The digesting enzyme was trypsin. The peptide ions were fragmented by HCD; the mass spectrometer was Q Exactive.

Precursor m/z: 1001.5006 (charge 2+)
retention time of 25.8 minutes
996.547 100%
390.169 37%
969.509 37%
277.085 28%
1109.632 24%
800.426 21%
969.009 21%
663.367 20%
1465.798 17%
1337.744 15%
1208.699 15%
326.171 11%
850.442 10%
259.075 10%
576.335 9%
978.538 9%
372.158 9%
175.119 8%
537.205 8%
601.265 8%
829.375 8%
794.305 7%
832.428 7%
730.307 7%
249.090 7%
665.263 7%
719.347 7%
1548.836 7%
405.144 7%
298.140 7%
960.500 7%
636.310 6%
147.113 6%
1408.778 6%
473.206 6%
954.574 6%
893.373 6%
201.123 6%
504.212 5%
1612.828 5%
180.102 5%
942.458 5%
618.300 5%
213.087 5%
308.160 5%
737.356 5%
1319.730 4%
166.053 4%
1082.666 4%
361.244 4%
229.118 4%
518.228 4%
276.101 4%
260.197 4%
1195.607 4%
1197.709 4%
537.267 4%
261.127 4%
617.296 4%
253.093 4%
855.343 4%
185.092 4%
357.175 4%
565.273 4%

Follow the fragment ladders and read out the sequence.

The precursor's neutral mass is 2000.987 Da, given m/z 1001.5006 and charge 2+.

Series: y; read from: C-terminus; start: water plus a proton (19.018):
y1 147.113: +128.095 = K
y2 260.197: +113.084 = L/I
y3 361.244: +101.047 = T
y? 576.335: +215.091 = a mass that would fit N + T, or Q + S
y? 663.367: +87.032 = S
y? 800.426: +137.059 = H
y? 996.547: +196.121 = a mass that would fit P + V
y? 1109.632: +113.085 = L/I
y? 1208.699: +99.067 = V
y? 1337.744: +129.045 = E
y? 1408.778: +71.034 = A
y? 1465.798: +57.020 = G
y? 1612.828: +147.030 = M(+15.99)
From the last y ion to the whole peptide (MH+): 389.17 = a gap (residues unknown)

Beginning at a proton (1.007), read the b ions from the N-terminus:
b2 277.085: +276.078 = a mass that would fit E + M(+15.99)
b3 390.169: +113.084 = L/I
b4 537.205: +147.036 = M(+15.99)
b? 665.263: +128.058 = a mass that would fit Q, or A + G
b? 794.305: +129.042 = E
b? 893.373: +99.068 = V

Putting the steps together: (276.078 Da)LM(ox)GAEVL(196.121 Da)HS(215.091 Da)TLK. This is not a full sequence. Any L could be I.

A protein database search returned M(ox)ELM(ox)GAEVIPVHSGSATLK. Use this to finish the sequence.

M(ox)E accounts for the 276.078 gap (calc. 276.078).
PV accounts for the 196.121 gap (calc. 196.121).
GSA accounts for the 215.091 gap (calc. 215.091).
Whole peptide: calculated 2000.991 Da, measured 2000.987.

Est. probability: 99%
Fragment assignments:
| m/z | ion |
|---|---|
| 147.11 | y1 |
| 260.20 | y2 |
| 361.24 | y3 |
| 576.34 | y6 |
| 663.37 | y7 |
| 800.43 | y8 |
| 996.55 | y10 |
| 1109.63 | y11 |
| 1208.70 | y12 |
| 1337.74 | y13 |
| 1408.78 | y14 |
| 1465.80 | y15 |
| 1612.83 | y16 |
| 277.09 | b2 |
| 390.17 | b3 |
| 537.21 | b4 |
| 665.26 | b6 |
| 794.31 | b7 |
| 893.37 | b8 |
| 978.54 | y10-H2O |
| 1319.73 | y13-H2O |
| 1548.84 | y16-CH4SO |
| 213.09 | b2-CH4SO |
| 259.08 | b2-H2O |
| 326.17 | b3-CH4SO |
| 372.16 | b3-H2O |
| 473.21 | b4-CH4SO |
| 601.27 | b6-CH4SO |
| 730.31 | b7-CH4SO |
| 829.38 | b8-CH4SO |
| 942.46 | b9-CH4SO |
| 249.09 | a2 |
| 969.51 | prec-CH4SO++ |
| 201.12 | internal EV-CO |
| 229.12 | internal EV |
| 261.13 | internal LM(ox) |
| 276.10 | internal M(ox)GA |
| 357.18 | internal GAEV |
| 405.14 | internal M(ox)GAE |
| 565.27 | internal PVHSGS |